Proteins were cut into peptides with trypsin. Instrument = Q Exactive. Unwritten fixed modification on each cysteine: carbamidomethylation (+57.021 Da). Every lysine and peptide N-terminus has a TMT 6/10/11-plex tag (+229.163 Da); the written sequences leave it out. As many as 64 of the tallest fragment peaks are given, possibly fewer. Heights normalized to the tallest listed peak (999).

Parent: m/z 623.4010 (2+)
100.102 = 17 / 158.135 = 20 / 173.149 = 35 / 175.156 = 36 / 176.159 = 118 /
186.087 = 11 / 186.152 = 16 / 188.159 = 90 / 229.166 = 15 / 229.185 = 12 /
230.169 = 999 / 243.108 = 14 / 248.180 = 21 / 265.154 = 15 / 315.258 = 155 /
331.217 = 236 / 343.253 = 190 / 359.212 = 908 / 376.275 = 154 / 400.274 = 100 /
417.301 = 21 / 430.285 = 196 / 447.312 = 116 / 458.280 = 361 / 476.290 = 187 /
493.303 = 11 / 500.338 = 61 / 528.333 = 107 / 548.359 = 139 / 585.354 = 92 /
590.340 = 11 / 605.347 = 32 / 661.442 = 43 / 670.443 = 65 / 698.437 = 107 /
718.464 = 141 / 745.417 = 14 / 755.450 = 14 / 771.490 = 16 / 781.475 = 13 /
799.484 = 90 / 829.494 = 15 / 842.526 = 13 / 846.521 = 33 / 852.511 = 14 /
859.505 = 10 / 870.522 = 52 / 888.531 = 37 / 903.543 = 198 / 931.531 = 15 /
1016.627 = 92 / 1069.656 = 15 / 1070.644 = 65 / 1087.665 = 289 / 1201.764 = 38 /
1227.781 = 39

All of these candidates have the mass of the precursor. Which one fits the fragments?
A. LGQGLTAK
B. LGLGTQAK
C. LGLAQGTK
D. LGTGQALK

Final answer: A, LGQGLTAK. For the b and y ions, the match counts are 14 for A, 8 for B, 6 for C and 6 for D.

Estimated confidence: 0.99
Matched peaks: 230.169 intact tag; 903.543 y7; 430.285 y2-NH3; 343.253 b1; 315.258 a1; 376.275 y1; 718.464 y5; 548.359 y3; 447.312 y2; 698.437 b5; 528.333 b3; 400.274 b2; 585.354 b4; 799.484 b6; 670.443 a5; 500.338 a3; 870.522 b7; 661.442 y4; 846.521 y6; 771.490 a6; 829.494 y6-NH3; 243.108 int(GQG); 852.511 b7-H2O; 842.526 a7; 781.475 b6-H2O